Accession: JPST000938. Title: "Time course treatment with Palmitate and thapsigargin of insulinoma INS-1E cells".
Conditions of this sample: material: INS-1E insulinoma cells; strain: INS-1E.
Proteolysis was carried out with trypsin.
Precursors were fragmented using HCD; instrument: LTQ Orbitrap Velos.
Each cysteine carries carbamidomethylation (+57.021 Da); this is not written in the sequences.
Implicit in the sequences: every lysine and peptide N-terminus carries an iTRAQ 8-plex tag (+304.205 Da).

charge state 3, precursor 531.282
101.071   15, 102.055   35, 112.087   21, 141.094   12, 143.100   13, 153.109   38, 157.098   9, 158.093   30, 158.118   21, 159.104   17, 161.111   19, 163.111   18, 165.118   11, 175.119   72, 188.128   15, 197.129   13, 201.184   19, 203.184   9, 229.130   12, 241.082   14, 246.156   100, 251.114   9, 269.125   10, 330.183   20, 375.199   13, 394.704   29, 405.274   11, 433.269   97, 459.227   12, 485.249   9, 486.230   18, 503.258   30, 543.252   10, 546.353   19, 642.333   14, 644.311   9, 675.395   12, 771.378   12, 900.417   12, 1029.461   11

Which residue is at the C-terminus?
Arginine (R).

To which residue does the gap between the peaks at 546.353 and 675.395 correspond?
The gap equals 129.042 and corresponds to glutamate (E), which has a residue mass of 129.043.

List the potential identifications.
1) QLEEERQEAR - 99%

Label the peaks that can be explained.
y1 = 175.119; y2 = 246.156; y3 = 375.199; y4 = 503.258; y5^2+ = 330.183; y6^2+ = 394.704; y7^2+ = 459.227; b1 = 433.269; b2 = 546.353; b3 = 675.395; y1-NH3 = 158.093; y2-NH3 = 229.130; y4-H2O = 485.249; y4-NH3 = 486.230; y5-NH3 = 642.333; y6-NH3 = 771.378; y7-NH3 = 900.417; y8-NH3 = 1029.461; a1 = 405.274; internal-EERQ = 543.252; imm Q = 101.071; imm E = 102.055; imm R-NH3 = 112.087

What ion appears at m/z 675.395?
That peak, m/z 675.395, is b3: the first 3 residues (QLE), charge 1+.